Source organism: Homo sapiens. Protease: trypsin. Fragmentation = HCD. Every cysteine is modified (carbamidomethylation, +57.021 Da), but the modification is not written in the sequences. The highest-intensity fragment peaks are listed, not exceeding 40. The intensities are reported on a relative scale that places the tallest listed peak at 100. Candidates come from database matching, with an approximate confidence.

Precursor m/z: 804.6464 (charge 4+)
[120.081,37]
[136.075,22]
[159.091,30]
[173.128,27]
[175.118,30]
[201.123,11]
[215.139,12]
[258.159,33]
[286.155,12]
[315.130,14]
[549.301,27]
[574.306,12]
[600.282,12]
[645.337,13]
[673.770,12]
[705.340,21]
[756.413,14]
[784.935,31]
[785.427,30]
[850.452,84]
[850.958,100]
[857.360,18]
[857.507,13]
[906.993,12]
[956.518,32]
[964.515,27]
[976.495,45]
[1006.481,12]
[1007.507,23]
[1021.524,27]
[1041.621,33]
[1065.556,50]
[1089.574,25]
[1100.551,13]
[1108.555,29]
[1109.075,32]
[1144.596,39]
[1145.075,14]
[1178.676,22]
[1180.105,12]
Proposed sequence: WVNEAQEAASSDN[Deamidated]IMVQYHALGLLYHVR
Match confidence: 0.50
Alternatives: WVNEAQEAASSDNIMVQ[Deamidated]YHALGLLYHVR, 0.20; WVNEAQEAASSDNIMVQYHALGLLYHVR isolated at M+1, 0.20
Matched peaks, assuming the first: 136.075 is immonium Y, 159.091 is immonium W, 175.118 is y1, 258.159 is a2, 286.155 is b2, 315.130 is internal NEA, 574.306 is y4, 600.282 is b5, 784.935 is y13++, 850.452 is y14++, 850.958 is y14++ isotope, 857.507 is y7, 906.993 is y15++, 964.515 is y16++, 1041.621 is y9, 1065.556 is y18++, 1100.551 is y19-NH3++, 1109.075 is y19++, 1144.596 is y20++, 1178.676 is y10, 1180.105 is y21++